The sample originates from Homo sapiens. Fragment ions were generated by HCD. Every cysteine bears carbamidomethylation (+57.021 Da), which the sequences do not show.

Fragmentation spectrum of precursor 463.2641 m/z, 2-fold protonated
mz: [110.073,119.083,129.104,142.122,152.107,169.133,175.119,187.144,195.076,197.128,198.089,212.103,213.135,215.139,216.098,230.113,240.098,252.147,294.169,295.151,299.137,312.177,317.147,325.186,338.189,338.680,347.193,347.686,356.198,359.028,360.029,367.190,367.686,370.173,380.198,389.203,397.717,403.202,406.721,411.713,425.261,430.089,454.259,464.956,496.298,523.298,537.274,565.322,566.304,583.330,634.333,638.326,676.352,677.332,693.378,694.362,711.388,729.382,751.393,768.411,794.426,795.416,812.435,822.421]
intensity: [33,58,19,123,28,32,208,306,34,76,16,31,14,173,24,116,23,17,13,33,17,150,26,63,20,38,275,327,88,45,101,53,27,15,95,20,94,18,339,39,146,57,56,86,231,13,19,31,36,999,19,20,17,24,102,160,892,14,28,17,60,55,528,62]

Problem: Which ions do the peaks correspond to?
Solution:
y1: 175.119
y2: 312.177
y3: 425.261
y4: 496.298
y5: 583.330
y6: 711.388
y6²⁺: 356.198
y7: 812.435
y7²⁺: 406.721
b2: 215.139
y2-H2O: 294.169
y2-NH3: 295.151
y5-H2O: 565.322
y5-NH3: 566.304
y6-H2O: 693.378
y6-NH3: 694.362
y6-H2O²⁺: 347.193
y6-NH3²⁺: 347.686
y7-H2O: 794.426
y7-NH3: 795.416
y7-H2O²⁺: 397.717
b2-H2O: 197.128
b3-H2O: 325.186
a2: 187.144
precursor-H2O²⁺: 454.259
int QS-H2O: 198.089
int TQ-H2O: 212.103
int QS: 216.098
int TQ: 230.113
int TQS-H2O: 299.137
int TQS: 317.147
imm(H): 110.073

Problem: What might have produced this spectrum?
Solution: ITQSALHR
Match probability: 0.99
Alternatives: none found